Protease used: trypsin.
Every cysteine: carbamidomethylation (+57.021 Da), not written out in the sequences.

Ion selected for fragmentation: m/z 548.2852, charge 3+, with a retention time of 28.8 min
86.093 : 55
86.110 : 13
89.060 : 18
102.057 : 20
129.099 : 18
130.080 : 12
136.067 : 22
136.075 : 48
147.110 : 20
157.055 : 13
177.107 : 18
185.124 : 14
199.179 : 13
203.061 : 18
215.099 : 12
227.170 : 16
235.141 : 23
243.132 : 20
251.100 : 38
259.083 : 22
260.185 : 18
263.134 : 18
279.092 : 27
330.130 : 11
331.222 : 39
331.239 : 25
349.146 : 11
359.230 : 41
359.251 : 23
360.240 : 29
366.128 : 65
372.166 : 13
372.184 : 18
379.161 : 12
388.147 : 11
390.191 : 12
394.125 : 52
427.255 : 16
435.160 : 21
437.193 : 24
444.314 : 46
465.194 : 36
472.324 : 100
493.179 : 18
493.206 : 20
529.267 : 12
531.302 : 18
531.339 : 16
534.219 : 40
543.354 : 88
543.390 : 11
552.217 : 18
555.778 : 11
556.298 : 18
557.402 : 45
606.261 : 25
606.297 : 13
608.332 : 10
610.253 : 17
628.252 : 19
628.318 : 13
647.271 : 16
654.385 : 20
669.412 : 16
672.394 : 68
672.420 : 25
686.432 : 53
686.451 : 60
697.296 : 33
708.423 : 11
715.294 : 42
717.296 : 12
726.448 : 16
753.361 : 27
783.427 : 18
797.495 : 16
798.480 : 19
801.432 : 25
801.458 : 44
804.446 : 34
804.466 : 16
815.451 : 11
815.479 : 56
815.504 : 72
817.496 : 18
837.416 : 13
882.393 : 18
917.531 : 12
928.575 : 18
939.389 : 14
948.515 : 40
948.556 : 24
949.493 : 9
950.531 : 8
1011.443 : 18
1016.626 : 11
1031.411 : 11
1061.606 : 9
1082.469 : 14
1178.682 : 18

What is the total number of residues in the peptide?
Number of residues: 14.

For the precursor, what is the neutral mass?
That works out to 1641.834 Da: (m/z − 1.00728) × 3.

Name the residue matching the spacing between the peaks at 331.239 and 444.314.
Between the peaks lies a gap of 113.075, matching leucine or isoleucine (L/I), for which the residue mass is 113.084.

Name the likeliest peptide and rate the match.
SDYVYSIEELIALK [99%]

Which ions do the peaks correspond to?
86.093: imm. L/I
136.075: imm. Y
331.239: y3
366.128: b3
427.255: internal ELIA
444.314: y4
465.194: b4
557.402: y5
610.253: b5-H2O
628.252: b5
669.412: y6-NH3
686.451: y6
697.296: b6-H2O
715.294: b6
815.479: y7
928.575: y8
1178.682: y10